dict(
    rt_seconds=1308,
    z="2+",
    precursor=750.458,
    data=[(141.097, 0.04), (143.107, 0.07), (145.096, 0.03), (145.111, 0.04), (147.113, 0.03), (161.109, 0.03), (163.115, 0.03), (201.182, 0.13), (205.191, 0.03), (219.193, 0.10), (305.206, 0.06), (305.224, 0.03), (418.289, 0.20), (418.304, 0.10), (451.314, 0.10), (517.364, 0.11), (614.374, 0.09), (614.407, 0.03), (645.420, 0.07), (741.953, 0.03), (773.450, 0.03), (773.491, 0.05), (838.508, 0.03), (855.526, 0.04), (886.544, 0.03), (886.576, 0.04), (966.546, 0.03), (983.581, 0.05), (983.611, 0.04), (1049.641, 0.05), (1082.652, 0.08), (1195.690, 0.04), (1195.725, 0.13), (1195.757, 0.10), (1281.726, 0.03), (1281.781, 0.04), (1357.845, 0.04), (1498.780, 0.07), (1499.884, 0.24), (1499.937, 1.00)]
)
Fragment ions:
y1 +K(+304.21): 451.314
y2 +Y: 614.374
y4 +QL: 855.526
y5 +Q: 983.581
y6 +V: 1082.652
b1 +(+304.21)-L: 418.304
b2 +V: 517.364
b3 +Q: 645.420
b4 +Q: 773.491
b5 +L: 886.576
b6 +Y: 1049.641
y4-17: 838.508
y5-17: 966.546
p-17^2: 741.953
p: 1499.937
Putative peptide: (+304.21)-LVQQLYK(+304.21) (prob. 95%)
PTMs: an iTRAQ 8-plex tag on the N-terminus and an iTRAQ 8-plex tag on K7
Elemental formula: C56[13C]14H118N16[15N]2O17
Theoretical neutral mass: 1498.9333 Da
Matched intensity: 53%
Cleavages seen: 6 of 6
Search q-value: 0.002

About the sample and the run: The material is from Arachis hypogaea. iTRAQ-labelled peptides pooled, fractionated by high-pH (pH 9.8) reversed-phase HPLC on a Prominence system, fractions analysed on a TripleTOF 5600. Experimental condition: run type: fraction series; material: shell; extract: high-pH reversed-phase peptide fraction; itraq channels: mixed treatment conditions. Digestion of the proteins employed trypsin. Spectrometer: TripleTOF 5600.